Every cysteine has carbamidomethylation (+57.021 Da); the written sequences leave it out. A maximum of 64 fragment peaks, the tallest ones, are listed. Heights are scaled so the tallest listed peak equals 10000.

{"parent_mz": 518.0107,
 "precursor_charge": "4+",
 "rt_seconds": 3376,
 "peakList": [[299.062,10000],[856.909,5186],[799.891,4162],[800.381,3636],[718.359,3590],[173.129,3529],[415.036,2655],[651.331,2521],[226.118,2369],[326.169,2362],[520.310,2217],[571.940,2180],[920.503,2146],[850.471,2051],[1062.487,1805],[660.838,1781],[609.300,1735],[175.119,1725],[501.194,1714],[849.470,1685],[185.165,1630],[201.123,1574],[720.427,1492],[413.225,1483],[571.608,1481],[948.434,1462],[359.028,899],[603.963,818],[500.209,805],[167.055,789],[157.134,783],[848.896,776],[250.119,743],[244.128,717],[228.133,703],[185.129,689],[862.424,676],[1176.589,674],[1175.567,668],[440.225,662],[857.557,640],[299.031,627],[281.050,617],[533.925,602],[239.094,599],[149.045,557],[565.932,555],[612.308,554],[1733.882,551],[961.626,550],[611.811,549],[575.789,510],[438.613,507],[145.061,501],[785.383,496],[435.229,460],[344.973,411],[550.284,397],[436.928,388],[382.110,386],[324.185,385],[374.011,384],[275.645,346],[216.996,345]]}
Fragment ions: 175.119 -> y(1) +R, 413.225 -> y(3) +TH, 550.284 -> y(4) +H, 275.645 -> y(4)^2, 651.331 -> y(5) +T, 326.169 -> y(5)^2, 440.225 -> y(7)^2 +ID, 575.789 -> y(9)^2 +RD, 660.838 -> y(11)^2 +VA, 718.359 -> y(12)^2 +D, 799.891 -> y(13)^2 +Y, 856.909 -> y(14)^2 +N, 571.608 -> y(14)^3, 609.300 -> y(15)^3 +I, 145.061 -> b(1) +(+43.01)-T, 244.128 -> b(2) +V, 862.424 -> y(7)-17, 226.118 -> b(2)-18, 571.940 -> y(14)^3 isotope
Best match: (+43.01)-TVINYDVARDIDTHTHR
Probability correct: 99%
Modifications: carbamylation on the N-terminus; Formula: C87H137N29O30; Monoisotopic mass: 2068.0086 Da; Precursor mass error: +2.5 ppm; Bond coverage: 12 of 16; From protein: ATP-dependent RNA helicase DDX42 (DDX42, Q86XP3); Species: Homo sapiens; Precursor neutral mass: 2068.014 Da; Residues whose order the peaks leave open: V7-A8, R9-D10, I11-D12, T15-H16

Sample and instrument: The sample analysed here came from Homo sapiens. Conditions of this sample: strain: U2OS; extract: His10-SUMO-2 conjugate purification (denaturing). The proteins had been digested by trypsin. Fragmented using HCD.